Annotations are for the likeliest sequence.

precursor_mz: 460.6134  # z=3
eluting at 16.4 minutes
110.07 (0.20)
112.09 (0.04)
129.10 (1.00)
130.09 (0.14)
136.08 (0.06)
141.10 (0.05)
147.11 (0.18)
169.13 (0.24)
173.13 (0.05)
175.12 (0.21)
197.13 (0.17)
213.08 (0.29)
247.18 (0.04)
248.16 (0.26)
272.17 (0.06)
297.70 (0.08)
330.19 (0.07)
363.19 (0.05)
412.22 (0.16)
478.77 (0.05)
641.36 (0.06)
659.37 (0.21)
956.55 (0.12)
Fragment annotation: y1 +K (147.11) | y2 +T (248.16) | y3 +D (363.19) | y6 +PAK (659.37) | y6++ (330.19) | y9 +PVT (956.55) | y9++ (478.77) | b2 +VP (197.13) | y1-H2O (129.10) | y1-NH3 (130.09) | y6-H2O (641.36) | a2 (169.13) | int(PAKD) (412.22)
Peptide call: VPVKPVTPAKDTK (confidence 99%)
Formula: C63H110N16O18; Matched intensity: 71%; Source protein: DZF domain-containing protein (DPMN_110979, A0A9D4QNK2); Residues: 612-624

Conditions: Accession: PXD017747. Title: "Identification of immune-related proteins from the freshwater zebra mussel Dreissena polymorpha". The sample was prepared from Dreissena polymorpha. Digestion of the proteins employed trypsin. Which instrument? Q Exactive HF.